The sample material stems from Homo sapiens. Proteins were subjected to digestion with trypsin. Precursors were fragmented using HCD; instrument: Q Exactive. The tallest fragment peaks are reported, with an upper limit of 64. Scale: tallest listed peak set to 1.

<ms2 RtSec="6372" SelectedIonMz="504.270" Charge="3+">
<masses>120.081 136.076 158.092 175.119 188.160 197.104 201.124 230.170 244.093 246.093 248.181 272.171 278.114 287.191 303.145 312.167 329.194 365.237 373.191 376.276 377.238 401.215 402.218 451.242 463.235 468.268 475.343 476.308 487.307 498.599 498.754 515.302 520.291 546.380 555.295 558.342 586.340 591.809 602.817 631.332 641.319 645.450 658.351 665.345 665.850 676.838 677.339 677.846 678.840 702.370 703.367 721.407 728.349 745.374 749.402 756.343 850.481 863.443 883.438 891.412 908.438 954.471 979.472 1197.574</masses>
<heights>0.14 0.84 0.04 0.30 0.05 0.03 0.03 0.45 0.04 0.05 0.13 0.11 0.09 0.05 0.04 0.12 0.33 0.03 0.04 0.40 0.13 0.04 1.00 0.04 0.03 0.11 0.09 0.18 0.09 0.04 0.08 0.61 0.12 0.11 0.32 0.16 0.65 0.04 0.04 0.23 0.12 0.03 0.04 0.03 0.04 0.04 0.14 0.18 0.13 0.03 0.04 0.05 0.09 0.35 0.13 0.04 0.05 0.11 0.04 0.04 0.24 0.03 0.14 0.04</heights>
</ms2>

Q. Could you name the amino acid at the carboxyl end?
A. Arginine, i.e. R.

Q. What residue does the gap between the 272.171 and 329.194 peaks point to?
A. Delta = 57.023; match: glycine (G) (residue mass 57.021).

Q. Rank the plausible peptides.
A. [TMT6plex]-GDLAYNYRGPR 0.99

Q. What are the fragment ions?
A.
402.218	b2
136.076	Imm-Y
586.340	b4
515.302	b3
230.170	cleaved tag
745.374	y6-NH3
329.194	y3
555.295	y9++
175.119	y1
908.438	y7-NH3
631.332	y5-NH3
558.342	a4
979.472	y8-NH3
749.402	b5
312.167	y3-NH3
863.443	b6
468.268	y4-NH3
272.171	y2
487.307	a3
278.114	int. YN
498.754	y8++
287.191	b1
721.407	a5
158.092	y1-NH3
591.809	b8++
498.599	precursor-NH3+++
373.191	y6-NH3++
463.235	y7++